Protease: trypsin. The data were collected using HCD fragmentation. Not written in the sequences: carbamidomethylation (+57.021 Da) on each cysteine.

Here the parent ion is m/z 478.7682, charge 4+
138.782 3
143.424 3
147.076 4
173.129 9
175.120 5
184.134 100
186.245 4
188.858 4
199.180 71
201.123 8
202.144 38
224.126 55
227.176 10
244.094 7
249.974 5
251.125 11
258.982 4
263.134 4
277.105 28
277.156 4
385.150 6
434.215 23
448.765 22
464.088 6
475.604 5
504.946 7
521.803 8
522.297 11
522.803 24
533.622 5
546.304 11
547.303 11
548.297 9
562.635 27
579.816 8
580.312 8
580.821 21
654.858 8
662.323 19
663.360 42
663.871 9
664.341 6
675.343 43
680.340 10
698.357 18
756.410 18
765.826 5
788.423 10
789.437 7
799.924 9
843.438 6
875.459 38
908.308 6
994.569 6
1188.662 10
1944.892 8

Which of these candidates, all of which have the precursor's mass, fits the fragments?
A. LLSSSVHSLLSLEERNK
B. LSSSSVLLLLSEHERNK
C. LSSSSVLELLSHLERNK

LLSSSVHSLLSLEERNK (A).

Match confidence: 99%
Identified fragments: a_2 at 199.18 | b_2 at 227.18 | y_12(3+) at 475.60 | y_14(3+) at 533.62 | y_4 at 546.30 | y_15(3+) at 562.64 | y_11-NH3(2+) at 654.86 | y_11(2+) at 663.36 | y_5 at 675.34 | y_13(2+) at 756.41 | y_6 at 788.42 | y_14(2+) at 799.92 | y_15(2+) at 843.44 | y_7 at 875.46 | y_10 at 1188.66